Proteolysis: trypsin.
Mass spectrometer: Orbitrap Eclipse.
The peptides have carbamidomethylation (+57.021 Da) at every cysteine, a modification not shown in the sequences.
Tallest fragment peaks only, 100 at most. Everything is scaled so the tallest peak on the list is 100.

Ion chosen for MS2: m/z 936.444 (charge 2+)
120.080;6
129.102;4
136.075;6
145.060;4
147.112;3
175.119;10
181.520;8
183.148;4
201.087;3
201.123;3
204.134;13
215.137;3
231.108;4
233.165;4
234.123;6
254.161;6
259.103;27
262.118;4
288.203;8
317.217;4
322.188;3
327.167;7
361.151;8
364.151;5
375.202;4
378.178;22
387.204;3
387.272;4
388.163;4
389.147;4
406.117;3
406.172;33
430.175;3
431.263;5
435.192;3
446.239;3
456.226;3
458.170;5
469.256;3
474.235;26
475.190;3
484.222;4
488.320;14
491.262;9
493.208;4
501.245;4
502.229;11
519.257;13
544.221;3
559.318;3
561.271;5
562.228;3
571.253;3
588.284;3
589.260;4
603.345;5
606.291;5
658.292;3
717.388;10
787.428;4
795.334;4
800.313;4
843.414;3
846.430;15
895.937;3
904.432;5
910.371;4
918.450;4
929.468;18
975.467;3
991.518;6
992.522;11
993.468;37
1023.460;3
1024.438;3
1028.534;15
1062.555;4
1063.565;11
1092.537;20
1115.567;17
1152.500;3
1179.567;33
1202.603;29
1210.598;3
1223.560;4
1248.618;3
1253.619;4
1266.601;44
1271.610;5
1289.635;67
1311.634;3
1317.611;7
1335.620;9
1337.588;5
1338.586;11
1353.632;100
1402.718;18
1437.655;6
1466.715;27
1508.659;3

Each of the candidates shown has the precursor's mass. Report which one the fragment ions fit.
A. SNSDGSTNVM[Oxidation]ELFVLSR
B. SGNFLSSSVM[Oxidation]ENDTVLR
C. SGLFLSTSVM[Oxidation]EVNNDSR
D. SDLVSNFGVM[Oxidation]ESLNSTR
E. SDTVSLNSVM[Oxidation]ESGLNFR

B - SGNFLSSSVM[Oxidation]ENDTVLR. Number of matched b and y ions: 1 for A, 18 for B, 2 for C, 1 for D and 2 for E.

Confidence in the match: 99%
Fragment annotation: {"120.080": "imm F", "145.060": "b2", "175.119": "y1", "201.123": "LS internal", "231.108": "a3", "234.123": "NF-CO internal", "259.103": "b3", "262.118": "NF internal", "288.203": "y2", "375.202": "NFL internal", "378.178": "a4", "387.272": "y3", "388.163": "b4-H2O", "389.147": "b4-NH3", "406.172": "b4", "488.320": "y4", "491.262": "a5", "501.245": "b5-H2O", "502.229": "b5-NH3", "519.257": "b5", "588.284": "b6-H2O", "589.260": "b6-NH3", "603.345": "y5", "606.291": "b6", "717.388": "y6", "846.430": "y7", "929.468": "y8-CH4SO", "993.468": "y8", "1028.534": "y9-CH4SO", "1092.537": "y9", "1115.567": "y10-CH4SO", "1179.567": "y10", "1202.603": "y11-CH4SO", "1266.601": "y11", "1289.635": "y12-CH4SO", "1335.620": "y12-H2O", "1353.632": "y12", "1402.718": "y13-CH4SO", "1466.715": "y13"}